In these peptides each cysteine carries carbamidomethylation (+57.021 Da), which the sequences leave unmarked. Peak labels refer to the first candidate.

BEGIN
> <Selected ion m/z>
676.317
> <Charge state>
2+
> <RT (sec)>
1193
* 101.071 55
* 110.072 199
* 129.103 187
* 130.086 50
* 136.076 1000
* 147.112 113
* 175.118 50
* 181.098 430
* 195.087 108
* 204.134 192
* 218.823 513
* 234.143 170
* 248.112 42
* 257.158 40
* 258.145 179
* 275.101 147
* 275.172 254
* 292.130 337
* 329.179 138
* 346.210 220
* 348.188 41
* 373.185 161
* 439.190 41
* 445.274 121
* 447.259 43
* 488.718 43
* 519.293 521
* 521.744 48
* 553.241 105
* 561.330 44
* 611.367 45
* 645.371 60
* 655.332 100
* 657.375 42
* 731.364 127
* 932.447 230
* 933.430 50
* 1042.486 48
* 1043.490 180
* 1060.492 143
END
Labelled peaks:
101.071: immonium Q
129.103: y1-H2O
130.086: y1-NH3
136.076: immonium Y
147.112: y1
204.134: y2
258.145: y3-NH3
275.101: b2-NH3
275.172: y3
292.130: b2
329.179: y4-NH3
346.210: y4
445.274: y5
521.744: y11-H2O 2+
731.364: y8
932.447: y10
1042.486: y11-H2O
1043.490: y11-NH3
1060.492: y11
Best hit: YQQSNGNDVAAGK (high, 99%)
Modifications: none
Calculated mass: 1350.6164 Da
Intensity explained: 57%
Cleavages seen: 8 of 12
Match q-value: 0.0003
Protein: Synaptic plasticity regulator PANTS (Dmel\CG15908, Q4QPU3)
Protein positions: 70-82
Protein's organism: Drosophila melanogaster

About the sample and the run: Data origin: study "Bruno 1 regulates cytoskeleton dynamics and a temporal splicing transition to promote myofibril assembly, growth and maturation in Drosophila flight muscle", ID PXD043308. The origin of the sample is Drosophila melanogaster. Experimental condition: material: flight muscle. Peptides were produced with trypsin as the protease. Tandem mass spectra were obtained on Q Exactive HF by means of HCD fragmentation.